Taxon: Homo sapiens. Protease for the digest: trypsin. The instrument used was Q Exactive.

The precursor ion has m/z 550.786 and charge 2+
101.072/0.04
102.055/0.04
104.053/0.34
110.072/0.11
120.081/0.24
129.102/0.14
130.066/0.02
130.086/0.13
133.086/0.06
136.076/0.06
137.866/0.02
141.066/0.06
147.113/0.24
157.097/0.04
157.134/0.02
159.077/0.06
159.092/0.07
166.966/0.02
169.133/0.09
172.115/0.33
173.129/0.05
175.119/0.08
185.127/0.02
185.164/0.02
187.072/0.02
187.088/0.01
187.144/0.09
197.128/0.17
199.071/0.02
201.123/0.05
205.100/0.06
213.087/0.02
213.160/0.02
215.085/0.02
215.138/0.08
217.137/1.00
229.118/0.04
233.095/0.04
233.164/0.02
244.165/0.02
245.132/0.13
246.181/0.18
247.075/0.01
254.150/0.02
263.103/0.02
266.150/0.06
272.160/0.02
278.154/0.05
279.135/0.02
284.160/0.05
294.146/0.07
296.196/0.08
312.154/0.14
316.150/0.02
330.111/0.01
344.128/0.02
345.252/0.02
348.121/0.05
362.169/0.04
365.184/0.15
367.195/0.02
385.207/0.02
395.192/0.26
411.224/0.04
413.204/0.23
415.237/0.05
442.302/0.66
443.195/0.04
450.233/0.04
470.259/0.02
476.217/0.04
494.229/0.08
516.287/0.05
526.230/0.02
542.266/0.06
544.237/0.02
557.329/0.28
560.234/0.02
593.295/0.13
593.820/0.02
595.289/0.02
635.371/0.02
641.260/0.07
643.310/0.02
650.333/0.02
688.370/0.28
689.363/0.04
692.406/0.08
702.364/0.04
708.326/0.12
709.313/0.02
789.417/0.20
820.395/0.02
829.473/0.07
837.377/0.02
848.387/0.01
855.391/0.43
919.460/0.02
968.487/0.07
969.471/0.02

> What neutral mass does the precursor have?
By the relation M = (m/z − 1.00728) × 2, M is 1099.557 Da.

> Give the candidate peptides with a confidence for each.
(pyro)-QSLTMDPVVK
Certainty: very strong

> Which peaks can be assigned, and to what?
147.11: y1
246.18: y2
345.25: y3
442.30: y4
557.33: y5
688.37: y6
789.42: y7
199.07: b2
312.15: b3
413.20: b4
855.39: b8
129.10: y1-H2O
130.09: y1-NH3
294.15: b3-H2O
395.19: b4-H2O
526.23: b5-H2O
641.26: b6-H2O
837.38: b8-H2O
284.16: a3
385.21: a4
169.13: internal PV-CO
173.13: internal SL-CO
187.14: internal LT-CO
197.13: internal PV
201.12: internal SL
205.10: internal TM-CO
213.09: internal DP
215.09: internal TM-H2O
215.14: internal LT
233.10: internal TM
247.08: internal MD
296.20: internal PVV
330.11: internal TMD-H2O
344.13: internal MDP
348.12: internal TMD
411.22: internal DPVV
443.20: internal MDPV
101.07: imm(Q)
104.05: imm(M)
Apparently also in the isolation window: MIFDVESMK, charge 2, m/z 550.26; its peaks: b2 245.13, y2 278.15, y3 365.18, y4 494.23, y5 593.30, y6 708.33